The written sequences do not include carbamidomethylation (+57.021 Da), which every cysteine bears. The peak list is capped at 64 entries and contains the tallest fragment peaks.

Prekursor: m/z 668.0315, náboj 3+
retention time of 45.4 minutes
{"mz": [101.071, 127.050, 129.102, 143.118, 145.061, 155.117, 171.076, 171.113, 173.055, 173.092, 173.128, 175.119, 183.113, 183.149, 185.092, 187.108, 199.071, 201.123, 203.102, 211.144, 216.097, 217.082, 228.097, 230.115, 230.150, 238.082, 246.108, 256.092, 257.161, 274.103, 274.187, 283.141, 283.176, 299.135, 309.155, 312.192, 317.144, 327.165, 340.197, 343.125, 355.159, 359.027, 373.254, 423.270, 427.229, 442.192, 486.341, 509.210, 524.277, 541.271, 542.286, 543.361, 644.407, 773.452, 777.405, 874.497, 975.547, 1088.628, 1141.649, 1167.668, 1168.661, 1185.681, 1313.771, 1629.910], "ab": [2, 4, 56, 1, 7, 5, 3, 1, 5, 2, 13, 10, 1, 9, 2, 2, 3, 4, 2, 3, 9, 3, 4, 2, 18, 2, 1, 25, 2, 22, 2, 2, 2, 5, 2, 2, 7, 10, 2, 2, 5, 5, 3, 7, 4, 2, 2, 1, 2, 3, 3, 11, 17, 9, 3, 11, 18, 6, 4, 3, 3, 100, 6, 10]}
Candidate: GDTVSGATKPITTETGLVVR
Estimated probability: 99%
Other contenders: none
Elemental formula: C85H148N24O31
Precursor error: -0.8 ppm
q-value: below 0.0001
Source protein: Elongation factor P (efp, A0AA87NMJ5)
Residues: 142-161
Annotated peaks: {"GL-CO internal": 143.118, "a2": 145.061, "GL internal": 171.113, "b2": 173.055, "AT internal": 173.092, "TV-CO internal": 173.128, "y1": 175.119, "TV-H2O internal": 183.113, "PI-CO internal": 183.149, "TT-H2O internal": 185.092, "VS internal": 187.108, "DT-H2O internal": 199.071, "TV internal": 201.123, "TT internal": 203.102, "PI internal": 211.144, "SGA internal": 216.097, "DT internal": 217.082, "TK internal": 230.150, "a3": 246.108, "b3-H2O": 256.092, "y2-NH3": 257.161, "b3": 274.103, "y2": 274.187, "PIT internal": 312.192, "SGAT internal": 317.144, "b4-H2O": 355.159, "y3": 373.254, "b5-H2O": 442.192, "y4": 486.341, "y5": 543.361, "y6": 644.407, "y7": 773.452, "y8": 874.497, "y9": 975.547, "y10": 1088.628, "y11-H2O": 1167.668, "y11-NH3": 1168.661, "y11": 1185.681, "y12": 1313.771, "y16": 1629.910}

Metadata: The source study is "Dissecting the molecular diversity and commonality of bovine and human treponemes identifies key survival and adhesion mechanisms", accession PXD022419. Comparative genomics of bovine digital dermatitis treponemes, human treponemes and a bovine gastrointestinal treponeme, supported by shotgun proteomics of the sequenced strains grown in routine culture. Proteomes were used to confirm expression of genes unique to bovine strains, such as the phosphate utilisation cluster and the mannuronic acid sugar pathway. The sample: material: cell pellet. The proteins were cleaved with trypsin. Tandem mass spectra were obtained on Q Exactive.